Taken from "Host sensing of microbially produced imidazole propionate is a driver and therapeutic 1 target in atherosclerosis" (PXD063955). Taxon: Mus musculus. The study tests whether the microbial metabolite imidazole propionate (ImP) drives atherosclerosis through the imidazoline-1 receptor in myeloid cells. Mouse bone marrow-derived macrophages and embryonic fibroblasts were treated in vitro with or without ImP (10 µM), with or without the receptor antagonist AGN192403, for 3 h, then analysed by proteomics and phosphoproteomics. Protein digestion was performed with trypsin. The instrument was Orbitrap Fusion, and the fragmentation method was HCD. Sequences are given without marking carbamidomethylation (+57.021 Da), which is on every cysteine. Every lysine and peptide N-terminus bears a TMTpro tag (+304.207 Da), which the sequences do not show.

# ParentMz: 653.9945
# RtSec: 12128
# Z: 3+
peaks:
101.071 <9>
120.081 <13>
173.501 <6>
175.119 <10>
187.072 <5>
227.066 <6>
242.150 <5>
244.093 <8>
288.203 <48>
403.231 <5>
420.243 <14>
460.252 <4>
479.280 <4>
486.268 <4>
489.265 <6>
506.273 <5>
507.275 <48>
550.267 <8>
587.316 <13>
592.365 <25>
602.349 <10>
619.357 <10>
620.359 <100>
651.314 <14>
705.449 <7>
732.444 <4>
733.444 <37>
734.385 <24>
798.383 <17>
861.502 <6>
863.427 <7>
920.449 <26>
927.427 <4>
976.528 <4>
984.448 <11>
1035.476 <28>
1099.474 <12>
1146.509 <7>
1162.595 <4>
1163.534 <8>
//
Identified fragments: 101.07 -> imm(Q); 120.08 -> imm(F); 175.12 -> y1; 187.07 -> internal-GE; 242.15 -> internal-LQ; 244.09 -> internal-QD; 288.20 -> y2; 403.23 -> y3; 420.24 -> b1; 479.28 -> a2; 486.27 -> y4-CH4SO; 489.27 -> b2-H2O; 507.28 -> b2; 550.27 -> y4; 587.32 -> y5-CH4SO; 592.37 -> a3; 602.35 -> b3-H2O; 620.36 -> b3; 651.31 -> y5; 705.45 -> a4; 733.44 -> b4; 734.39 -> y6-CH4SO; 798.38 -> y6; 861.50 -> b5; 863.43 -> y7-CH4SO; 920.45 -> y8-CH4SO; 927.43 -> y7; 976.53 -> b6; 984.45 -> y8; 1035.48 -> y9-CH4SO; 1099.47 -> y9; 1162.60 -> b8; 1163.53 -> y10-CH4SO
Rank 1: DSLLQDGEFTM[+15.9949]DLR
Reliability: 0.99
PTMs: oxidation on M11 | Monoisotopic mass: 1958.9580 Da | Precursor error: +1.9 ppm | Share of listed intensity explained: 93% | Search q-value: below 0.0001 | From protein: Profilin-1 (Pfn1, P62962) | Taxon: Mus musculus | Neutral mass: 1958.962 Da